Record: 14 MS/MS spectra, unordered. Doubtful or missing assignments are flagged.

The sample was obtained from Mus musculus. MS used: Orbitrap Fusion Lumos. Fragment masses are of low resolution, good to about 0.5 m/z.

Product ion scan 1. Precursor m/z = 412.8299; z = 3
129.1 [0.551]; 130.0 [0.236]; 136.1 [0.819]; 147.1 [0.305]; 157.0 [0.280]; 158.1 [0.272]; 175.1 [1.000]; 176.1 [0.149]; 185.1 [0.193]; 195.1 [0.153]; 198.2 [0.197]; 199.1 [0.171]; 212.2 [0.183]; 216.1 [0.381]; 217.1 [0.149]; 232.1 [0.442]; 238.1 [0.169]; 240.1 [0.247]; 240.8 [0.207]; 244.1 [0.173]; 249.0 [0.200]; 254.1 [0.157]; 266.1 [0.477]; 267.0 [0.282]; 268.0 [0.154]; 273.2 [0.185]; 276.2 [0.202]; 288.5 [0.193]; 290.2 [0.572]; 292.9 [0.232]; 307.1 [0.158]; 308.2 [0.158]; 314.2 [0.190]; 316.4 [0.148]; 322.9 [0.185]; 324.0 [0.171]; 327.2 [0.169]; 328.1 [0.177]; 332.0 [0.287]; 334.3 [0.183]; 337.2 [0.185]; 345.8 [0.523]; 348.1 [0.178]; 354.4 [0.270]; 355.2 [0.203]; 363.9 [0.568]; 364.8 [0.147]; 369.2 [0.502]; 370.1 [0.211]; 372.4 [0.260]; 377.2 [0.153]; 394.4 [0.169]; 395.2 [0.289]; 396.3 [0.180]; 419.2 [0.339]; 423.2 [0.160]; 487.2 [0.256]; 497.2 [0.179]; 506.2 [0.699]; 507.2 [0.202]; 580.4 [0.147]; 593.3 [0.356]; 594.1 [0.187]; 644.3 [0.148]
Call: KSS[+79.9663]SSSSSEDR 0.30; or KSSS[+79.9663]SSSSEDR 0.25; or KSSSS[+79.9663]SSSEDR 0.20; or KSSSSS[+79.9663]SSEDR 0.10; or something else 0.15
The fragments leave the site open.
Fragment matches for the first candidate: y1+ 175.1 | y2+ 290.2 | y3+ 419.2 | y4+ 506.2 | y5+ 593.3 | b2+ 216.1 | b6+ 644.3 | b2-H2O+ 198.2 | y4+ iso1 507.2 | y5+ iso1 594.1

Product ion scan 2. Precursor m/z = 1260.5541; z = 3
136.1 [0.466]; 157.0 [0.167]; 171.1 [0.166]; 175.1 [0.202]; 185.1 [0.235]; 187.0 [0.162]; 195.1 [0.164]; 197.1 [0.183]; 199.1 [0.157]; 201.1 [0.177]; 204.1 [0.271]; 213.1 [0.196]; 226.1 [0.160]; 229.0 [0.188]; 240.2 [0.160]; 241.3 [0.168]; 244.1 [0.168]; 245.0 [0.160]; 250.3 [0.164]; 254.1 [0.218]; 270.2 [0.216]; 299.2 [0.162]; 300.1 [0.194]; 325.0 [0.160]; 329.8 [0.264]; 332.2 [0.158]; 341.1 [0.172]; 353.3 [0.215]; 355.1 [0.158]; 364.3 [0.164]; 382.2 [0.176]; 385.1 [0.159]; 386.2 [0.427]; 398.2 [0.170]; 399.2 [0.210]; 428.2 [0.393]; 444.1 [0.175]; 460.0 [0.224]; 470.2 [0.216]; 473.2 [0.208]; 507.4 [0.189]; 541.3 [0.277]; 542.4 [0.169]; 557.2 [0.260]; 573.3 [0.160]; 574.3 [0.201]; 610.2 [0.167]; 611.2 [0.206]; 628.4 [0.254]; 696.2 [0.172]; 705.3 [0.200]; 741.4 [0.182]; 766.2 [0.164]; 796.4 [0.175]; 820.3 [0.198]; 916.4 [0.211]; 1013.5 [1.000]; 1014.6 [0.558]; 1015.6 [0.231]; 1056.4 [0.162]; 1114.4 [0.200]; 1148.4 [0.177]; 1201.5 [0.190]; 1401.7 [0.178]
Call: unidentified

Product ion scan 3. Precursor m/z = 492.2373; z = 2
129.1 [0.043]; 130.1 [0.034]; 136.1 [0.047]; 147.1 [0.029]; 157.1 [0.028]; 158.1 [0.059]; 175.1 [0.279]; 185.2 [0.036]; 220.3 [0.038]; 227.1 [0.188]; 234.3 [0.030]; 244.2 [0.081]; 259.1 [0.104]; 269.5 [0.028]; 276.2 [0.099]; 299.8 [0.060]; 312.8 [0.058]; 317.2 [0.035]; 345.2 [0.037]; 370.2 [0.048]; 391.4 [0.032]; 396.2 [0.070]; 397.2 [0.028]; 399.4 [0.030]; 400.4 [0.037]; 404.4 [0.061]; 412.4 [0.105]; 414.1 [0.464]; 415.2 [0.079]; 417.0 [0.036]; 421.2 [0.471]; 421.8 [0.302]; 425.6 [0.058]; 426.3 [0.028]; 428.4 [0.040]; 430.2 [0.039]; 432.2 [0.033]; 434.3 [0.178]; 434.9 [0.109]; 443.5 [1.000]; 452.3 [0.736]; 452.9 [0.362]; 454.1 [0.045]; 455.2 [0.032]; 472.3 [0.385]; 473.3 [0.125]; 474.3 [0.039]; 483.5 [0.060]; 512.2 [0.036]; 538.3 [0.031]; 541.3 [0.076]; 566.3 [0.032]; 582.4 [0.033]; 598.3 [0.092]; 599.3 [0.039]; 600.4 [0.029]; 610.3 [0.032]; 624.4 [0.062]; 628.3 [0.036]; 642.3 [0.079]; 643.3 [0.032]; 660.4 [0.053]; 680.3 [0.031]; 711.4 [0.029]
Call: RSTSLPS[+79.9663]R 0.55; or RSTS[+79.9663]LPSR 0.30; or S[+79.9663]RTSPVTR 0.05
Fragment matches for the first candidate: y1+ 175.1 | b3+ 345.2 | b4+ 432.2 | y1-H2O+ 157.1 | y1-NH3+ 158.1 | y3-H2O+ 421.2 | y5-H3PO4+ 541.3 | b2-NH3+ 227.1 | b6-H2O+ 624.4 | b7-H3PO4+ 711.4 | a1+ 129.1 | a3+ 317.2 | b2+ or y2-H3PO4+ 244.2 | y7++ or b4-H2O+ 414.1 | parent-H3PO4++ 443.5

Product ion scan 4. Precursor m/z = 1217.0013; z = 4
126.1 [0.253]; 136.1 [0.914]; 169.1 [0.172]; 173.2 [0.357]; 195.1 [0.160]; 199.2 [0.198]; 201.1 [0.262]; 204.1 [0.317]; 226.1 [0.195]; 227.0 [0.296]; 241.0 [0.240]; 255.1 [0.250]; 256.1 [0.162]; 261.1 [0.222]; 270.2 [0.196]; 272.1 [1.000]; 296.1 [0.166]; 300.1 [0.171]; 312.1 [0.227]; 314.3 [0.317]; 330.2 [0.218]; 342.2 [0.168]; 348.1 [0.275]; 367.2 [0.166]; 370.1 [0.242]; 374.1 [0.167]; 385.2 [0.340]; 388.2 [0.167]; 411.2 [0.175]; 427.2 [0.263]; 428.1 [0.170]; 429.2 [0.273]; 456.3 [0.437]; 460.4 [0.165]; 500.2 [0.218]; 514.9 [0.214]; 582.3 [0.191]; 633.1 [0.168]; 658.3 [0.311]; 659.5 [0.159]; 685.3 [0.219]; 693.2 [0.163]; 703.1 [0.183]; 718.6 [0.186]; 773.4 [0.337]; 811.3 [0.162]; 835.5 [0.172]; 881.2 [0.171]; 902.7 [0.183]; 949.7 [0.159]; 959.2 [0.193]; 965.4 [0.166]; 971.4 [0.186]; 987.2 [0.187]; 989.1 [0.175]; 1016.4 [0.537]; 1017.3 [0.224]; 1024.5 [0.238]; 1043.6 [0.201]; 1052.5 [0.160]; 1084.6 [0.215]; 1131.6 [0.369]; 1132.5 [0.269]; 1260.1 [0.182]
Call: not identified

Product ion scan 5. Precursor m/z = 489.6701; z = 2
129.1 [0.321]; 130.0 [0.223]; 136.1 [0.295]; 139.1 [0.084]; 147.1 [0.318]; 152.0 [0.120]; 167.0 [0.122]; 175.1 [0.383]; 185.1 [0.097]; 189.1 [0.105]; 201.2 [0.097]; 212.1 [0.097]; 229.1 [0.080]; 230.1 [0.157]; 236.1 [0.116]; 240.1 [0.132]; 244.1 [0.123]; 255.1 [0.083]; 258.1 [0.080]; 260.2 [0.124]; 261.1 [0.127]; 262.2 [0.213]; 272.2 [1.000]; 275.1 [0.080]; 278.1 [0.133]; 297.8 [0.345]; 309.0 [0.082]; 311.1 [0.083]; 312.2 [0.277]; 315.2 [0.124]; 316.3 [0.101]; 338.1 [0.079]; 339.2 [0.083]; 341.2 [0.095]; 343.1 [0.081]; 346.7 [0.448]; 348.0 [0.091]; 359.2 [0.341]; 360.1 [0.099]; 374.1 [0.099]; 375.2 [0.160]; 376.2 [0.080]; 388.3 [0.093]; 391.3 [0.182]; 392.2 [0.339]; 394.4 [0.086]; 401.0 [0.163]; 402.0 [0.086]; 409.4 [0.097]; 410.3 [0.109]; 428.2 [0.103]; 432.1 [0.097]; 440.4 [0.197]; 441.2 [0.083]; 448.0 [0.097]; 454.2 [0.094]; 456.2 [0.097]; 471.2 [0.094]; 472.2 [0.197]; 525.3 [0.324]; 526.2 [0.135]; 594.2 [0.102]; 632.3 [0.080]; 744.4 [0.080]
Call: STS[+79.9663]PS[+79.9663]PSR 0.95
Fragment matches: y1+ 175.1 | y2+ 262.2 | y3+ 359.2 | b2+ 189.1 | y4-H3PO4+ 428.2 | y5-H3PO4+ 525.3 | y6-H3PO4++ 346.7 | b3-H3PO4+ 258.1 | b3-H2O+ 338.1 | y3+ iso1 360.1

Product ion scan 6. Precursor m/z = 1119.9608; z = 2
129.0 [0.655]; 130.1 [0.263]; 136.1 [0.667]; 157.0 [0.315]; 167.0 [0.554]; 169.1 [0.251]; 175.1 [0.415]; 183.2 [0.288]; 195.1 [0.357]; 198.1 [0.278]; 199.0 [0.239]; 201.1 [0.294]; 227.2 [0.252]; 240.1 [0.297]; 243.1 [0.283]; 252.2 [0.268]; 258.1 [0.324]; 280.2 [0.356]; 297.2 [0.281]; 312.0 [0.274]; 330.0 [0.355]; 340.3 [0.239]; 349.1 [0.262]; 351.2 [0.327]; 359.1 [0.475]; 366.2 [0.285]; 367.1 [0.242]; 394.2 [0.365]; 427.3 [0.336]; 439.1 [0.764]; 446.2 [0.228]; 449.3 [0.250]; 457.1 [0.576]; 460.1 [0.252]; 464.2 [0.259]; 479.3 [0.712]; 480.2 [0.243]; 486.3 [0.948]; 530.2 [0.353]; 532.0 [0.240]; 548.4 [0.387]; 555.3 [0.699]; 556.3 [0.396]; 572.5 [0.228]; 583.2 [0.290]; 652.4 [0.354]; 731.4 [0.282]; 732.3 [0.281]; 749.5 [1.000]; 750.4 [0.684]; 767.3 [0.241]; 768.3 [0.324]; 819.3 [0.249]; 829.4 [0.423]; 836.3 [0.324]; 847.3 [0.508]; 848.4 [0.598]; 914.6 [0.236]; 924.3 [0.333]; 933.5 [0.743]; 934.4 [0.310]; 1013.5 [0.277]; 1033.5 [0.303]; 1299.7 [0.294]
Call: LS[+79.9663]PAKS[+79.9663]PSLS[+79.9663]PSPPS[+79.9663]PIEK 0.45; or LS[+79.9663]PAKSPSLS[+79.9663]PS[+79.9663]PPS[+79.9663]PIEK 0.10; or LS[+79.9663]PAKSPS[+79.9663]LS[+79.9663]PSPPS[+79.9663]PIEK 0.10; or LS[+79.9663]PAKS[+79.9663]PS[+79.9663]LSPSPPS[+79.9663]PIEK 0.05; or something else 0.30
The fragments leave the site open.
Fragment matches for the first candidate: y4+ 486.3 | y7+ 847.3 | b4+ 449.3 | y1-H2O+ 129.0 | y5-H3PO4+ 555.3 | y6-H3PO4+ 652.4 | y7-H3PO4+ 749.5 | y8-H3PO4+ 836.3 | b2-H3PO4+ 183.2 | b3-H3PO4+ 280.2 | b4-H3PO4+ 351.2 | b5-H3PO4+ 479.3 | y9-H3PO4+ or b17-H3PO4++ 933.5 | y9-H2O+ or a9+ 1013.5 | b5-H3PO4+ iso1 480.2

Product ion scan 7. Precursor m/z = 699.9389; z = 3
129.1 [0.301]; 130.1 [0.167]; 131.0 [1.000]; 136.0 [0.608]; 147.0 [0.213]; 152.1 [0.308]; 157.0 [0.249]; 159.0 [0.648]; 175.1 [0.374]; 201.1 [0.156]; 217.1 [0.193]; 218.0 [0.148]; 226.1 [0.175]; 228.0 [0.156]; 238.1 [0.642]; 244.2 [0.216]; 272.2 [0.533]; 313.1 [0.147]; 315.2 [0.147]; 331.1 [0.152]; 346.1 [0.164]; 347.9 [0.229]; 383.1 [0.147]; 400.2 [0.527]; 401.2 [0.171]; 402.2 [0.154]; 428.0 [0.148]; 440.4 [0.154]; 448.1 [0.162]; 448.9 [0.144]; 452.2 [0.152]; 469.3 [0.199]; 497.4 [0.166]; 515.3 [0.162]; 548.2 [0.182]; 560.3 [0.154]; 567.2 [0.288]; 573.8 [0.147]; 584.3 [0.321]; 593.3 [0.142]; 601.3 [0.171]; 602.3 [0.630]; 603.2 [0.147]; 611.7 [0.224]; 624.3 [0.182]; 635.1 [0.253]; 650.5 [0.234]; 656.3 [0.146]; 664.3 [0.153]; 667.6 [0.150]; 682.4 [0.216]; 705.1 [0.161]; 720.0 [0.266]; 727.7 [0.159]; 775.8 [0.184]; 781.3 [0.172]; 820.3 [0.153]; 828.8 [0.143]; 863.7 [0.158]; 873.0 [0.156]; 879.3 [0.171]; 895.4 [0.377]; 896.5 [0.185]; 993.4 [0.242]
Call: SASSDTSEELNS[+79.9663]QDS[+79.9663]PKR 0.98
Fragment matches: y1+ 175.1 | y2++ 152.1 | y3+ 400.2 | y4+ 567.2 | y5+ 682.4 | y12++ 775.8 | b2+ 159.0 | b5+ 448.1 | y1-H2O+ 157.0 | y4-H3PO4+ 469.3 | y5-H3PO4+ 584.3 | y5-H2O+ 664.3 | y7-H3PO4+ 879.3 | y8-H3PO4+ 993.4 | b3-H2O+ 228.0 | a2+ 131.0 | y3+ iso1 401.2

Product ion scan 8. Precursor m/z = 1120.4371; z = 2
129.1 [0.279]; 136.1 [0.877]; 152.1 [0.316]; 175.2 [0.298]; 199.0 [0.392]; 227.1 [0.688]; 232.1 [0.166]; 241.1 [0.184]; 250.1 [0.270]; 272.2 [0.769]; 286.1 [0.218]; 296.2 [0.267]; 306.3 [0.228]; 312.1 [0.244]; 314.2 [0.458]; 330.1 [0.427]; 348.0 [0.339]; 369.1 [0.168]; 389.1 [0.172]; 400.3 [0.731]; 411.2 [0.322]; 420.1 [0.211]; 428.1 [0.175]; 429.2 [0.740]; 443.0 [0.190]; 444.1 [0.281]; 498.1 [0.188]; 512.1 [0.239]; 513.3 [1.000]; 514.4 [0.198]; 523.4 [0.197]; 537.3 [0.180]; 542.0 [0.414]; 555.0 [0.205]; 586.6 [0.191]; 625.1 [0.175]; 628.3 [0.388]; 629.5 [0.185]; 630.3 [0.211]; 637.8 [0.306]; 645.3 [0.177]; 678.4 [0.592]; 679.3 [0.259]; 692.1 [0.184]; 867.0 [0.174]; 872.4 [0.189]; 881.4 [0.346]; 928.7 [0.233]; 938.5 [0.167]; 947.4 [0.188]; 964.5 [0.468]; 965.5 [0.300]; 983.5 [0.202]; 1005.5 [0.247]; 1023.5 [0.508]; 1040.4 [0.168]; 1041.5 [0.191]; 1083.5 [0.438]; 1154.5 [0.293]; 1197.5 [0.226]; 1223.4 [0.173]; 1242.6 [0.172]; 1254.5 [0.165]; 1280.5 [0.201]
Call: ESPESDTGSATTS[+79.9663]S[+79.9663]DDIKPR 0.10; or ESPESDT[+79.9663]GSATTSS[+79.9663]DDIKPR 0.05; or ESPESDT[+79.9663]GSATTS[+79.9663]SDDIKPR 0.05; or ESPESDT[+79.9663]GSATT[+79.9663]SSDDIKPR 0.05; or something else 0.75
The fragments leave the site open.
Fragment matches for the first candidate: y1+ 175.2 | y2+ 272.2 | y3+ 400.3 | y4+ 513.3 | y5+ 628.3 | b3+ 314.2 | b6+ 645.3 | b2-H2O+ 199.0 | b3-H2O+ 296.2 | b9-H2O+ 872.4 | a3+ 286.1 | y4+ iso1 514.4

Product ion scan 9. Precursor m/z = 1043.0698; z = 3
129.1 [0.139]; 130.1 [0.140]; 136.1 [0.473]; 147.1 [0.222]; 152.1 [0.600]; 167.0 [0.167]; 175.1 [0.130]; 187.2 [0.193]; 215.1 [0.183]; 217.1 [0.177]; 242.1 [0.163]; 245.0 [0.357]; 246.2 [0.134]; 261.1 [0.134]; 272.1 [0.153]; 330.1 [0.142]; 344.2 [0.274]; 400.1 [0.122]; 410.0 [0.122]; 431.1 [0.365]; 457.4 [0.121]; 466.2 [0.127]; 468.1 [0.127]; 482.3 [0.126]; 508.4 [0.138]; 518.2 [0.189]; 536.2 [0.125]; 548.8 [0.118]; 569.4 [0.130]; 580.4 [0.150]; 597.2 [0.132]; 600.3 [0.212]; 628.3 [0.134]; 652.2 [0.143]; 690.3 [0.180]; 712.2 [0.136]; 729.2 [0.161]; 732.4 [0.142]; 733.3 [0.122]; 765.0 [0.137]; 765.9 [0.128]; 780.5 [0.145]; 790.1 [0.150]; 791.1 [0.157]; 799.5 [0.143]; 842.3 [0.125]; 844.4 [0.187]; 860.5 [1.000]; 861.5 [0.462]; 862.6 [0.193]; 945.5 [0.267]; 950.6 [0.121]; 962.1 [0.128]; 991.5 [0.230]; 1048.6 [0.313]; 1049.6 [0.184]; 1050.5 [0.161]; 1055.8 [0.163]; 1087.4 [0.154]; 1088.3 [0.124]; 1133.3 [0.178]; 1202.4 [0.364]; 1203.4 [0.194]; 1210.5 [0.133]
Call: no reliable match

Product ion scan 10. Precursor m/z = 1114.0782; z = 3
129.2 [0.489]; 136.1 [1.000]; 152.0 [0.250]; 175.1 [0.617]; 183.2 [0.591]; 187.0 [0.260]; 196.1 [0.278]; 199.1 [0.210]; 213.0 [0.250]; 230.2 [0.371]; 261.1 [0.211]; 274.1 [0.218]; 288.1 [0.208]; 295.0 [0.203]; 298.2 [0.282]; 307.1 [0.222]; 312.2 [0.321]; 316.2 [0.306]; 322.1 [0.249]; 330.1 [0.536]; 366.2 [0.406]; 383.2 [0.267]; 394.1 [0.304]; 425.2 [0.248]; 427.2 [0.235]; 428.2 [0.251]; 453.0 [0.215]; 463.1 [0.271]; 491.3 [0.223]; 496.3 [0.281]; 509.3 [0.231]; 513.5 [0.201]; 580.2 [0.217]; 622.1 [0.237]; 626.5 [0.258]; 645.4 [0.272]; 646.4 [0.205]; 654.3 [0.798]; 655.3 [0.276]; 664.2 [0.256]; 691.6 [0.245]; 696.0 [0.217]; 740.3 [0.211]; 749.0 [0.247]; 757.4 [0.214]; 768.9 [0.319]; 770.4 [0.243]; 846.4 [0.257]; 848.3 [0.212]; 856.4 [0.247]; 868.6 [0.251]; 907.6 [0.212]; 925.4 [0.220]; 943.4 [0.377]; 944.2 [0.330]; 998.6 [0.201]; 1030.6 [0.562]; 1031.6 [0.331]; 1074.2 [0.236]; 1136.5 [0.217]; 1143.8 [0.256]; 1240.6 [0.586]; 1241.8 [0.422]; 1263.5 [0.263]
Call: ES[+79.9663]HAAS[+79.9663]NDSDS[+79.9663]ELEDASDPLSSSDASALHR 0.35; or ES[+79.9663]HAAS[+79.9663]NDS[+79.9663]DSELEDASDPLSSSDASALHR 0.25; or ES[+79.9663]HAASNDS[+79.9663]DS[+79.9663]ELEDASDPLSSSDASALHR 0.20; or something else 0.20
The fragments leave the site open.
Fragment matches for the first candidate: y1+ 175.1 | y2+ 312.2 | y3+ 425.2 | y4+ 496.3 | y6+ 654.3 | y8+ 856.4 | y9+ 943.4 | y10+ 1030.6 | y12+ 1240.6 | y15++ 757.4 | b2-H3PO4+ 199.1 | b11-H3PO4++ 622.1 | y6+ iso1 655.3 | y10+ iso1 1031.6 | y12+ iso1 1241.8

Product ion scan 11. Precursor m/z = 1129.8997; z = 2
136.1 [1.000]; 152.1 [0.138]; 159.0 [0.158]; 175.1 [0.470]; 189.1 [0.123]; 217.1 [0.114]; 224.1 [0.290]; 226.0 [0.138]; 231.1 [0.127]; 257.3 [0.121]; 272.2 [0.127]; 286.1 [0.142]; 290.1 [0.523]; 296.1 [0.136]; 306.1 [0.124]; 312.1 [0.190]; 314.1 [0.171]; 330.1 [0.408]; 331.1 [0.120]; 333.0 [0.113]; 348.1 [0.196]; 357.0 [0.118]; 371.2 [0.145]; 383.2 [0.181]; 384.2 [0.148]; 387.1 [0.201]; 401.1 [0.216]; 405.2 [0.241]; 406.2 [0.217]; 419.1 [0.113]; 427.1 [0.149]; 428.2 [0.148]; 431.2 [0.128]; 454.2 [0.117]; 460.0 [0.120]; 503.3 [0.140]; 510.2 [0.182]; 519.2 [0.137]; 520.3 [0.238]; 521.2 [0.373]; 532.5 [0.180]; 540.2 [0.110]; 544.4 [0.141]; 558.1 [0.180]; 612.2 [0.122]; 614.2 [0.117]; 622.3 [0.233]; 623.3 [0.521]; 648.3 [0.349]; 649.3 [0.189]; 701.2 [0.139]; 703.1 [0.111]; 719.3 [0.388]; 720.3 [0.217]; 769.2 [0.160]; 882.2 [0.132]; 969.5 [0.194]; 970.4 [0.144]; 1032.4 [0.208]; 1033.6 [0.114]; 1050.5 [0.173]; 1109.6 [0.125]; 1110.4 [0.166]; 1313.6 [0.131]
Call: DDTSAASSDSDS[+79.9663]ASYAGADDDR 0.50; or DDTSAASSDS[+79.9663]DSASYAGADDDR 0.15; or DDTSAAS[+79.9663]SDSDSASYAGADDDR 0.10; or DDTSAASS[+79.9663]DSDSASYAGADDDR 0.10
The fragments leave the site open.
Fragment matches for the first candidate: y1+ 175.1 | y2+ 290.1 | y3+ 405.2 | y4+ 520.3 | y7+ 719.3 | y8+ 882.2 | y9+ 969.5 | b2+ 231.1 | b4+ 419.1 | y2-H2O+ 272.2 | y3-H2O+ 387.1 | y4-NH3+ 503.3 | y7-H2O+ 701.2 | y11-H3PO4+ 1109.6 | b3-H2O+ 314.1 | b4-H2O+ 401.1 | y6+ or b7+ 648.3 | imm(Y) 136.1 | y7+ iso1 720.3 | y9+ iso1 970.4

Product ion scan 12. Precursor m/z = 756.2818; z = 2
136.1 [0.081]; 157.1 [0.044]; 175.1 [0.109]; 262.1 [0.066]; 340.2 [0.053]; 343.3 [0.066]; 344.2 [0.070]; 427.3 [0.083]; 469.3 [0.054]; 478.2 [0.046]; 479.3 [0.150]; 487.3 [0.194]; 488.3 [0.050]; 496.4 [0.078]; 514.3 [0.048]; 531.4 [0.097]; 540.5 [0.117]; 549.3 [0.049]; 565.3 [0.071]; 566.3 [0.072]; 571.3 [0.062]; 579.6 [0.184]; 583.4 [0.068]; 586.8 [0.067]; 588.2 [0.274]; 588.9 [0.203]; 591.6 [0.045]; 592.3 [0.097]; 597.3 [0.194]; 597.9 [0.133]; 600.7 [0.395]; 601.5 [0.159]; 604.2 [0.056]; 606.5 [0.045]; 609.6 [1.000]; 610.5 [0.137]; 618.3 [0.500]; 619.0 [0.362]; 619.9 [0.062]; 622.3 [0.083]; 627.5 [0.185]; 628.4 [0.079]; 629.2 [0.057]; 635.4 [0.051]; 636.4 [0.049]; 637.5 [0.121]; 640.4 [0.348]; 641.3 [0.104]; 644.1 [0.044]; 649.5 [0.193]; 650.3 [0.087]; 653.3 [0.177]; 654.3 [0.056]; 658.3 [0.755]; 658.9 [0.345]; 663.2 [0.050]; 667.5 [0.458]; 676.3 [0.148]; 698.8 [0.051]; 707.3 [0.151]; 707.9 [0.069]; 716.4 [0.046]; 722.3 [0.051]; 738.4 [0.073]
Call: RGGS[+79.9663]RS[+79.9663]PS[+79.9663]PQSR 0.90
Fragment matches: y1+ 175.1 | y2+ 262.1 | y4+ 487.3 | y1-H2O+ 157.1 | y4-H2O+ 469.3 | y6-H3PO4+ 653.3 | y10-H3PO4++ 600.7 | b4-H3PO4+ 340.2 | b5-H3PO4+ 496.4 | b6-H3PO4+ 663.2 | a5+ 566.3 | parent-H3PO4++ 707.3 | y4+ iso1 488.3

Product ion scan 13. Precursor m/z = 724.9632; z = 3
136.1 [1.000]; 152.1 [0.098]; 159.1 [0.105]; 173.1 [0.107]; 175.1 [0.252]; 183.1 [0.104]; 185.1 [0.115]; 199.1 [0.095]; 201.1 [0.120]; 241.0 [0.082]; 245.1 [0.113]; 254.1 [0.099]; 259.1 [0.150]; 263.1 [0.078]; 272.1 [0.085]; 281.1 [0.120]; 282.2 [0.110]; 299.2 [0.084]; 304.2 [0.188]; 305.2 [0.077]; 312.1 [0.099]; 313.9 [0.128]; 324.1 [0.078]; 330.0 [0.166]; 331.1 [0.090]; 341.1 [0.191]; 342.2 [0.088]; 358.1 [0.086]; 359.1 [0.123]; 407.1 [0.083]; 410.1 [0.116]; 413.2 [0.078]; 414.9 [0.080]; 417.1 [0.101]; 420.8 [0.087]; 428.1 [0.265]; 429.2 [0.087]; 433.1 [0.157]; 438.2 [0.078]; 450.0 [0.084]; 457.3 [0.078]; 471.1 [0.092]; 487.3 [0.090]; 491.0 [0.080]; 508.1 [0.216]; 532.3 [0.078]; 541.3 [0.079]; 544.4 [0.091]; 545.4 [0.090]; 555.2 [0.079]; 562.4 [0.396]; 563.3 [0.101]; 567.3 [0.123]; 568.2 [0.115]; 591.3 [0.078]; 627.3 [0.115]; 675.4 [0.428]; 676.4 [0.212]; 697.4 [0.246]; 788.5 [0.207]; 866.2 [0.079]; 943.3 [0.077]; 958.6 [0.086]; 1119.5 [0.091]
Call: no peptide assigned

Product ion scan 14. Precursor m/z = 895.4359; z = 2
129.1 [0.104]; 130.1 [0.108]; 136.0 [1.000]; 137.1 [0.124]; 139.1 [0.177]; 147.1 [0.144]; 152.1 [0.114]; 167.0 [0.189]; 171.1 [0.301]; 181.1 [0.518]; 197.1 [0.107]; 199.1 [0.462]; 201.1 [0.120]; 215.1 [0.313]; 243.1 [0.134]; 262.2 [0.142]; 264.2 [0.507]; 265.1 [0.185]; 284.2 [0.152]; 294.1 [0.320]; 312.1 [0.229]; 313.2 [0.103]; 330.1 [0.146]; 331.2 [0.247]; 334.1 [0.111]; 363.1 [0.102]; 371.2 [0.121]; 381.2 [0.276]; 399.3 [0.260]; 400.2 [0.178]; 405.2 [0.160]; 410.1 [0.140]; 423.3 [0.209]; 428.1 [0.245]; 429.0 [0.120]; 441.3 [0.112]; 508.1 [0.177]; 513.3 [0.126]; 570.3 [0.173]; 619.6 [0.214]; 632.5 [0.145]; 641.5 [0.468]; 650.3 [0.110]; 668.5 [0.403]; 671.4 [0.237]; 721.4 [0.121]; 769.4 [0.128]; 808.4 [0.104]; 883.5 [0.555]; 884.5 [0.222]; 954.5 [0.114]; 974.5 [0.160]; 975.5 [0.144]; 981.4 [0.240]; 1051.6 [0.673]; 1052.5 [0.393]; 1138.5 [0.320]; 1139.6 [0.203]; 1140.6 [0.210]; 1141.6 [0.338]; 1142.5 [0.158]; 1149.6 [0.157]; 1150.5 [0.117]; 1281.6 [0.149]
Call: ELPTLSPAPDTGLS[+79.9663]PSK 0.98
Fragment matches: y1+ 147.1 | y3+ 331.2 | y6+ 668.5 | y7+ 769.4 | y9+ 981.4 | y10+ 1052.5 | y11+ 1149.6 | b2+ 243.1 | b4+ 441.3 | b6+ 641.5 | y1-H2O+ 129.1 | y1-NH3+ 130.1 | y5-H3PO4+ 513.3 | y6-H2O+ 650.3 | y7-H3PO4+ 671.4 | y9-H3PO4+ 883.5 | y10-H3PO4+ 954.5 | y11-H3PO4+ 1051.6 | y12-H3PO4+ 1138.5 | b4-H2O+ 423.3 | a2+ 215.1 | a3+ 312.1 | y12-H3PO4+ iso1 1139.6 | y11+ iso1 1150.5